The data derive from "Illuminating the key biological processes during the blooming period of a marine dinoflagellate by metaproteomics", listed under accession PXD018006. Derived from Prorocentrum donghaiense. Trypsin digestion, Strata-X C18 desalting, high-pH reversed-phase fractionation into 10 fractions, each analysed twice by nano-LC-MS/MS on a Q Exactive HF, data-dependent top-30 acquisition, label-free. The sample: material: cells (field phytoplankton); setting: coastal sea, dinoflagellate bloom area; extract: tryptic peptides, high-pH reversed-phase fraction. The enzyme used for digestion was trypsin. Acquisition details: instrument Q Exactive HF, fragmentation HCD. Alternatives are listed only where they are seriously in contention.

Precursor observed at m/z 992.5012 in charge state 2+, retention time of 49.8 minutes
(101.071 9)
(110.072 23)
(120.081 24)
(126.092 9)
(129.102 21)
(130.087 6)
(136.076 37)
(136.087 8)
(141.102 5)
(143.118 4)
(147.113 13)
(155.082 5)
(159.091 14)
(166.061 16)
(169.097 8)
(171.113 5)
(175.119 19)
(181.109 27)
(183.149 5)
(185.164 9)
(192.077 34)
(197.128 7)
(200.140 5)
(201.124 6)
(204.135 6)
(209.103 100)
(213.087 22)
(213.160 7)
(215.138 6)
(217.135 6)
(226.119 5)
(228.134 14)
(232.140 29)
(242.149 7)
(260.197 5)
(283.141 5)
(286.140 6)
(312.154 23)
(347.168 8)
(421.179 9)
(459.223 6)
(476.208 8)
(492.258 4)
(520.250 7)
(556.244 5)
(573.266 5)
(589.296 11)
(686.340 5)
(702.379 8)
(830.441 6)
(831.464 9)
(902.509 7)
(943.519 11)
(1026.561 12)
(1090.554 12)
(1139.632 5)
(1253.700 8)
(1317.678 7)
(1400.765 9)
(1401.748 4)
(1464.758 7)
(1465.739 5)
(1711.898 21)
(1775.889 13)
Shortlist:
#1 AHPDVFNLM[Oxidation]LQILEDGR, probability 99%
Modifications: oxidation on M9; Theoretical neutral mass: 1982.9884 Da; Precursor mass error: -0.3 ppm; Bonds covered: 13 of 16; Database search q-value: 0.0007; Measured neutral mass: 1982.988 Da
Peak identities: 175.119 (y1), 232.140 (y2), 347.168 (y3), 476.208 (y4), 589.296 (y5), 702.379 (y6), 830.441 (y7), 943.519 (y8), 1090.554 (y9), 1317.678 (y11), 1464.758 (y12), 1775.889 (y15), 209.103 (b2), 421.179 (b4), 520.250 (b5), 1026.561 (y9-CH4SO), 1711.898 (y15-CH4SO), 181.109 (a2), 492.258 (a5), 200.140 (internal NL-CO), 213.087 (internal PD), 228.134 (internal NL), 242.149 (internal LQ), 312.154 (internal PDV), 459.223 (internal PDVF), 573.266 (internal PDVFN), 101.071 (imm. Q), 110.072 (imm. H), 120.081 (imm. F)